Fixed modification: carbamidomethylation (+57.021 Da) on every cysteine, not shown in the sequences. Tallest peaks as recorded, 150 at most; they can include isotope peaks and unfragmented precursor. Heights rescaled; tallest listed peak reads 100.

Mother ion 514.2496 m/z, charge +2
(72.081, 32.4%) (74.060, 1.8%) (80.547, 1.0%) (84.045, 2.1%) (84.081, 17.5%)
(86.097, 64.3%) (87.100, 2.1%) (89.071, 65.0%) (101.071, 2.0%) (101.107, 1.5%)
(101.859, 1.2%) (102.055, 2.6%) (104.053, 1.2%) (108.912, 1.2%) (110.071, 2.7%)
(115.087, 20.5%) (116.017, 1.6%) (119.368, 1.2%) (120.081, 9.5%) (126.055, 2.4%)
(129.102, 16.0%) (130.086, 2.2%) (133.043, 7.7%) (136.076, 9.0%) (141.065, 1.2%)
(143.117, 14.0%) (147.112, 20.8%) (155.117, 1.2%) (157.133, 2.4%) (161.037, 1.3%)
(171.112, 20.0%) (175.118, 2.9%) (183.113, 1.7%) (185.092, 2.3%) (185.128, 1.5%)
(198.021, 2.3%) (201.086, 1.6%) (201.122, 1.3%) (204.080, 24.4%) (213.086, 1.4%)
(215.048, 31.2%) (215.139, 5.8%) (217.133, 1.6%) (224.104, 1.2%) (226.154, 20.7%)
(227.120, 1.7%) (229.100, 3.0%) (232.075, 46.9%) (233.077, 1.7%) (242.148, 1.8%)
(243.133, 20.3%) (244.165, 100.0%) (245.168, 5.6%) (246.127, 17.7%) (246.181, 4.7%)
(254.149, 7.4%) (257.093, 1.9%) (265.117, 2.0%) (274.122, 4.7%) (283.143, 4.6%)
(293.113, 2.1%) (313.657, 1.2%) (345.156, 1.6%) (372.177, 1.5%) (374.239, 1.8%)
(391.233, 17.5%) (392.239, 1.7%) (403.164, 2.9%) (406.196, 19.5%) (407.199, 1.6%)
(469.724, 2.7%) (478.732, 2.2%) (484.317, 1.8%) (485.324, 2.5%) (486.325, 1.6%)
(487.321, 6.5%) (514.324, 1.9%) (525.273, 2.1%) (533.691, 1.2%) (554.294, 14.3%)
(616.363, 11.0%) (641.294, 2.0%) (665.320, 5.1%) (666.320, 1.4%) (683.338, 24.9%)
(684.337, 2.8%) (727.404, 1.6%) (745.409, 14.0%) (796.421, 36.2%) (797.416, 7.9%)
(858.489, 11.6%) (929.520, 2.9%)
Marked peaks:
147.112	y1 +K
244.165	y2 +P
391.233	y3 +F
554.294	y4 +Y
683.338	y5 +E
796.421	y6 +L
478.732	y7++ +C
232.075	b2 +AC
345.156	b3 +L
129.102	y1-H2O
130.086	y1-NH3
226.154	y2-H2O
469.724	y7-H2O++
204.080	a2
215.139	LE-CO internal
243.133	LE internal
246.127	CL-CO internal
265.117	EY-CO internal
274.122	CL internal
293.113	EY internal
403.164	CLE internal
406.196	LEY internal
84.045	imm. E-H2O
84.081	imm. K-NH3
86.097	imm. L/I
101.107	imm. K
102.055	imm. E
120.081	imm. F
133.043	imm. C(cam)
136.076	imm. Y
87.100	imm. L/I isotope
233.077	b2 isotope
245.168	y2 isotope
392.239	y3 isotope
407.199	LEY internal isotope
684.337	y5 isotope
Matches: {"ACLEYFPK": "near certain"}
Elemental formula: C48H70N10O13S | Error: +0.2 ppm | Intensity explained: 62% | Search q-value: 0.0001 | Organism: Toxoplasma gondii | Observed mass: 1026.485 Da | Stretches of unproven order: none
Further peaks fit a co-eluting peptide: VALEELQVK (2+, m/z 514.80): b2 171.112, y2 246.181, y3 374.239, y4 487.321, y5 616.363, y6 745.409, y7 858.489

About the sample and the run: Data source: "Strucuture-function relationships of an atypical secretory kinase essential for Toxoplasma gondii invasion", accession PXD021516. The sample material stems from Toxoplasma gondii GT1. RON4 immunoprecipitate run into SDS-PAGE gel, in-gel trypsin digestion, nanoLC (Easy nLC 1000, C18) on Q Exactive Plus Orbitrap. Digestion: trypsin. MS used: Q Exactive Plus.